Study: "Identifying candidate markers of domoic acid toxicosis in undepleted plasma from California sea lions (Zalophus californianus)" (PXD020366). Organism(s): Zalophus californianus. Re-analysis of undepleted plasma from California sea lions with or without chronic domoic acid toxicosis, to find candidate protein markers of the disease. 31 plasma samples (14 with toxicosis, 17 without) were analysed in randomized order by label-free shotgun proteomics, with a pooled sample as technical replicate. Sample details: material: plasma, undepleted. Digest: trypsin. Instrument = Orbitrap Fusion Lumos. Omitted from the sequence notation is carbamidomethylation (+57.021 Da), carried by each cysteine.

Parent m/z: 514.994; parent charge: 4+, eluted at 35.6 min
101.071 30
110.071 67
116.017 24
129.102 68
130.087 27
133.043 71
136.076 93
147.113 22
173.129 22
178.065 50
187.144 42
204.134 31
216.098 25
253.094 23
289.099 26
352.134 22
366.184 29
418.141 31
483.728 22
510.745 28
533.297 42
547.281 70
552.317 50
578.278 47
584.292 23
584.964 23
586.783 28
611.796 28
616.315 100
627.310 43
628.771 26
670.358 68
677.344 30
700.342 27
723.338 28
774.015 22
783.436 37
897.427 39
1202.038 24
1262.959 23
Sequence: CQEPCRDTVQIHDITGK (confidence 0.90)
PTMs: only the fixed ones
Formula: C83H137N27O30S2
Calculated monoisotopic mass: 2055.9466 Da
Bonds covered: 7 of 16
Protein: Fibrinogen gamma chain (FGG, A0A6J2DFB1)
Protein positions: 161-177
Taxon: Zalophus californianus
Order taken from the database: C1-Q2, P4-Q10, D13-T15
Peaks accounted for: imm. Q (101.071), imm. H (110.071), y_1-H2O (129.102), y_1-NH3 (130.087), a_1 (133.043), y_1 (147.113), y_2 (204.134), b_2 (289.099), b_3 (418.141), precursor-NH3 4+ (510.745), y_5 (533.297), y_14 3+ (547.281), b_10-H2O 2+ (628.771), y_6 (670.358), y_7 (783.436)